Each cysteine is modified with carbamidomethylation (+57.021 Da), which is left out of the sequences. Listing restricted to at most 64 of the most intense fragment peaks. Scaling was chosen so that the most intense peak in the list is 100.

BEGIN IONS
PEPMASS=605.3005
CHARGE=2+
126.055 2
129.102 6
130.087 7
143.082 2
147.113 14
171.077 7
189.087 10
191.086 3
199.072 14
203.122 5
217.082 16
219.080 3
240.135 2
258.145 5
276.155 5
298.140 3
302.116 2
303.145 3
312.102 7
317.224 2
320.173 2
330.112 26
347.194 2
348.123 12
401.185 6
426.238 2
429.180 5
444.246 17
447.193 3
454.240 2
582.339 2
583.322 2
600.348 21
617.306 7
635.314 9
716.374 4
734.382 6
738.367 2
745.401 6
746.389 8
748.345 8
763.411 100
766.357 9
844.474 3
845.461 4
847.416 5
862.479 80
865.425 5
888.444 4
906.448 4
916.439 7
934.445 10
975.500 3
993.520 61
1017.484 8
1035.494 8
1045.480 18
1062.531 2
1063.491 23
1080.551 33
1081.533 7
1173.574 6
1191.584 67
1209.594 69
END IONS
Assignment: ESMVYRPAEK [high, 99%]
Modified residues: none
Elemental formula: C52H84N14O17S
Cleavages seen: 9 of 9
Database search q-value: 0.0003
From protein: glutamate synthase (NADH) (LOC113502498, A0A7E5WIC2)
Protein positions: 1562-1571
Taxon: Trichoplusia ni
Observed mass: 1208.586 Da
Interpreted peaks: y6 (763.411), y7 (862.479), parent (1209.594), y8 (993.520), y9 (1080.551), b3-H2O (330.112), b9 (1063.491), y5 (600.348), b9-H2O (1045.480), y4 (444.246), b2 (217.082), b2-H2O (199.072), y1 (147.113), b3 (348.123), b8 (934.445), a2 (189.087), b6 (766.357), y6-NH3 (746.389), a9 (1035.494), b6-H2O (748.345), b8-H2O (916.439), y1-NH3 (130.087), y1-H2O (129.102), y6-H2O (745.401), y2-H2O (258.145), b4-H2O (429.180), y2 (276.155), a8 (906.448), y7-NH3 (845.461), y7-H2O (844.474), SM internal (219.080), SM-CO internal (191.086), b4 (447.193), PAE internal (298.140), YR internal (320.173), y4-H2O (426.238), y5-H2O (582.339), y5-NH3 (583.322), a6 (738.367), RPAE internal (454.240), y3 (347.194)

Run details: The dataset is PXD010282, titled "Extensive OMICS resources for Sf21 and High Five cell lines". Organisms in this study: Spodoptera frugiperda and Trichoplusia ni. Conditions of this sample: strain: High Five; material: cells; extract: tryptic peptides, high pH reversed-phase prefractionated; method: MaxQuant Andromeda peak list, HCD FTMS. Proteins were cut into peptides with trypsin. Fragments with a clear isotope pattern were recalculated as singly charged ions.